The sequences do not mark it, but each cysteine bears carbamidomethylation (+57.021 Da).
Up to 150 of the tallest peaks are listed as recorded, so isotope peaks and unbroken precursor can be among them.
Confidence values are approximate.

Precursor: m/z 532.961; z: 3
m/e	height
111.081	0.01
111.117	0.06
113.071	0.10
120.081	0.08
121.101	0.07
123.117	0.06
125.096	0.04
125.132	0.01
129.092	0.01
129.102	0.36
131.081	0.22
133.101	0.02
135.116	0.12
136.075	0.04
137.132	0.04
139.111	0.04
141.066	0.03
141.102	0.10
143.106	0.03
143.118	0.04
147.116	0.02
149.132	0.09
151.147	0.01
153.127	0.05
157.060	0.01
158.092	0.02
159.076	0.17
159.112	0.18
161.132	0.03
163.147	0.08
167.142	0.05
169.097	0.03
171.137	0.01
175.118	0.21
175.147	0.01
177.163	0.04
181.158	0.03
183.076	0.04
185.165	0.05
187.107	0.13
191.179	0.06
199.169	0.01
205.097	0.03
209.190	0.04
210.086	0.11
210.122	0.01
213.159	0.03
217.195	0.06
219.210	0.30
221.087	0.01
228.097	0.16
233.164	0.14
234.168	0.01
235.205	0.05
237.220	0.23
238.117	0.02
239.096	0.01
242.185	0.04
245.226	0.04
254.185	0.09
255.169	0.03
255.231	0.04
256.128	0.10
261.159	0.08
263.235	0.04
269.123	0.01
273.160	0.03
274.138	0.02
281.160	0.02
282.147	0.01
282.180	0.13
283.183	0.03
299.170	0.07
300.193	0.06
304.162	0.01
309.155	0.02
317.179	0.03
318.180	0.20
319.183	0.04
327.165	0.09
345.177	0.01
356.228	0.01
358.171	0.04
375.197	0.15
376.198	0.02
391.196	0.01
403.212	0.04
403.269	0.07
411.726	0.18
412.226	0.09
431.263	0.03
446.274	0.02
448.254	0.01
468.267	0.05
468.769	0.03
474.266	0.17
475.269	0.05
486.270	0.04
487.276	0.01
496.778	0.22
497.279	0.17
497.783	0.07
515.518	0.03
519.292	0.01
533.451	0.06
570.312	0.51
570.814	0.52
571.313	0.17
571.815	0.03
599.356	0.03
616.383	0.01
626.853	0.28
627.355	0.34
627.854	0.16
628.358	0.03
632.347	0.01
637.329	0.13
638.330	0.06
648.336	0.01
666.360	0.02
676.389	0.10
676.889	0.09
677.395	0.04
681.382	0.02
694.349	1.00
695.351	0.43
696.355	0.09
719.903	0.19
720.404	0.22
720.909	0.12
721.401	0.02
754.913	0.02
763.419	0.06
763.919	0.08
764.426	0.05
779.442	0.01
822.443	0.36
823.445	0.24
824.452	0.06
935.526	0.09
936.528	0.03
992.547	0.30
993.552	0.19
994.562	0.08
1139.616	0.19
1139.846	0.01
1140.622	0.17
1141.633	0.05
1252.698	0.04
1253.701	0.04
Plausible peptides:
1) ASSVIFGLKGYVAER (99%)
Order not fixed by the main ion series: none
Fragment annotation: y6 (694.349) | y10^2+ isotope (570.814) | y10^2+ (570.312) | y6 isotope (695.351) | y7 (822.443) | y11^2+ isotope (627.355) | y9 (992.547) | y11^2+ (626.853) | y7 isotope (823.445) | a2 (131.081) | y9^2+ (496.778) | y13^2+ isotope (720.404) | y1 (175.118) | internal-IFG (318.180) | y9 isotope (993.552) | y10 (1139.616) | y13^2+ (719.903) | y7^2+ (411.726) | internal-SV-28 (159.112) | y10^2+ 2nd isotope (571.313) | y4 (474.266) | b2 (159.076) | y9^2+ isotope (497.279) | y10 isotope (1140.622) | b3-18 (228.097) | y11^2+ 2nd isotope (627.854) | y3 (375.197) | internal-IF-28 (233.164) | internal-SV (187.107) | internal-SVI-18 (282.180) | y5 (637.329) | y13^2+ 2nd isotope (720.909) | internal-SSV-18 (256.128) | y12^2+ (676.389) | y7^2+ isotope (412.226) | y6 2nd isotope (696.355) | y8 (935.526) | y12^2+ isotope (676.889) | b4-18 (327.165) | y14^2+ isotope (763.919) | y9 2nd isotope (994.562) | internal-IF (261.159) | F immonium (120.081) | y9^2+ 2nd isotope (497.783) | y5 isotope (638.330) | y7 2nd isotope (824.452) | internal-SVI (300.193) | y14^2+ (763.419) | y10 2nd isotope (1141.633) | y14^2+ 2nd isotope (764.426) | y4 isotope (475.269) | internal-VI-28 (185.165) | y8^2+ (468.267) | y12^2+ 2nd isotope (677.395) | internal-IFG isotope (319.183) | internal-LK (242.185) | y11 (1252.698) | y3-17 (358.171) | Y immonium (136.075) | y11 isotope (1253.701) | y7-17^2+ (403.212) | internal-VI (213.159) | internal-FG (205.097) | y8^2+ isotope (468.769) | y8 isotope (936.528) | internal-SV-18 (169.097) | internal-SVI-18 isotope (283.183) | y10^2+ 3rd isotope (571.815) | b2-18 (141.066) | a4 (317.179) | y11^2+ 3rd isotope (628.358) | internal-IFGL (431.263) | y1-17 (158.092) | internal-SSV (274.138) | y3 isotope (376.198) | y14-17^2+ (754.913) | internal-FGLK (446.274) | internal-IF-28 isotope (234.168) | y2 (304.162) | internal-GYVA (391.196) | internal-GLKG (356.228) | internal-KGYV (448.254) | b4 (345.177)

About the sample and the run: This one is from Homo sapiens. Protease: trypsin. The spectra were recorded with HCD fragmentation.